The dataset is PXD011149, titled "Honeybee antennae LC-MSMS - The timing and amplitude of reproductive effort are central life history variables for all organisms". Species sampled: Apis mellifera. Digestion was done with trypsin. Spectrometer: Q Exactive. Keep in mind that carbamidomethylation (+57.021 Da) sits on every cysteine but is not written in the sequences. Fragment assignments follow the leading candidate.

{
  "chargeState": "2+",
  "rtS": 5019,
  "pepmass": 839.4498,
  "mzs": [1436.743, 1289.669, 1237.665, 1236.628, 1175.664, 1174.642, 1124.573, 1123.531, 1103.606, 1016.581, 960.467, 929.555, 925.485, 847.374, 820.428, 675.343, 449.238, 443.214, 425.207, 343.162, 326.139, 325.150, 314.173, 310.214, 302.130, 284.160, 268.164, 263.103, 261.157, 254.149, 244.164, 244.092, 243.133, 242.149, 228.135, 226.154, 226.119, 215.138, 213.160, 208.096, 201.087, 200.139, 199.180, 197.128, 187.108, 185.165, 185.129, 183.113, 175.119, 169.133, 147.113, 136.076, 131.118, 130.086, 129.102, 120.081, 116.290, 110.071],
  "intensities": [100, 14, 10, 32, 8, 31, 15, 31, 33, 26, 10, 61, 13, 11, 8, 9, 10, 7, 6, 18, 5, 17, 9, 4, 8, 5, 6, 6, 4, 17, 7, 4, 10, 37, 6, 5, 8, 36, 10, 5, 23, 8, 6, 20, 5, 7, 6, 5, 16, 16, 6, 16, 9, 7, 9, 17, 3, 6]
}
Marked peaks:
- 1436.74: y13
- 929.56: y8
- 242.15: b2
- 1103.61: y10
- 1174.64: y11
- 1016.58: y9
- 120.08: immonium F
- 175.12: y1
- 1289.67: y12
Top hit: LQFDASSPNGILLFR
Probability correct: 0.99
Also possible: none
Mods: none
Molecular formula: C77H120N20O22
Monoisotopic mass: 1676.8886 Da
Backbone bonds with an ion: 7 of 14
Taxon: Apis mellifera